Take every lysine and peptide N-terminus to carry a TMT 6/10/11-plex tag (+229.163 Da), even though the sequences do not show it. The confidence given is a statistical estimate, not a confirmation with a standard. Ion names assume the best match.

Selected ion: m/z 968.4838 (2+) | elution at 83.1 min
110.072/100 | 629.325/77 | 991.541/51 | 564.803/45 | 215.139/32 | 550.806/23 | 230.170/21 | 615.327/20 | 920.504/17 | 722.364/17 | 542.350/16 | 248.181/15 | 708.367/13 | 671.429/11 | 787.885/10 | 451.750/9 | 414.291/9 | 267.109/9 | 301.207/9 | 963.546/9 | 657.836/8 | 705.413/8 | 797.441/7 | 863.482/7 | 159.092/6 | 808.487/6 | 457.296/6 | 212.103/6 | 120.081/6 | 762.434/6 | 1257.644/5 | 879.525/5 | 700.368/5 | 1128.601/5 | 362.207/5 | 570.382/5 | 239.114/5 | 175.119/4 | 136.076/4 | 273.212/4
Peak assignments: y2 +PV at 215.139, y3 +F at 362.207, b1 +A at 301.207, b2 +I at 414.291, b3 +Q at 542.350, b4 +Y at 705.413, b5 +G at 762.434, b6 +T at 863.482, b7 +G at 920.504, b8 +A at 991.541, b9 +H at 1128.601, b9 2+ at 564.803, b10 +E at 1257.644, b10 2+ at 629.325, b11 2+ +W at 722.364, b12 2+ +M at 787.885, a1 at 273.212, a8 at 963.546, HE-CO internal at 239.114, HE internal at 267.109, immonium H at 110.072, immonium F at 120.081, immonium Y at 136.076, immonium W at 159.092, cleaved tag at 230.170
Candidate peptides:
- AIQYGTGAHEWMFPV [secure, 99%]
Mods: only the fixed ones; Molecular formula: C88[13C]4H131N20[15N]O23S; Calculated monoisotopic mass: 1934.9552 Da; Backbone bonds with an ion: 13 of 14; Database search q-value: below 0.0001; From protein: Branched-chain-amino-acid aminotransferase (BCAT2, A0A9L0R403); Residues: 466-480; Measured neutral mass: 1934.953 Da
Probably mixed in: NIITHAPNLDNIELYWNSYNNR (3+, m/z 968.49): y1 at 175.119, b2 at 457.296, b3 at 570.382, b4 at 671.429, b5 at 808.487, b6 at 879.525

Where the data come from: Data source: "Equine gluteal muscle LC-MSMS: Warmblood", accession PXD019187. The analysed material came from Equus caballus. Conditions of this sample: strain: Warmblood; material: gluteus medius muscle; mixed groups: myofibrillar myopathy and control horses in one TMT10 set; extract: RIPA buffer protein extract, tryptic peptides. Enzymatic digestion was performed using trypsin. Run on Q Exactive HF.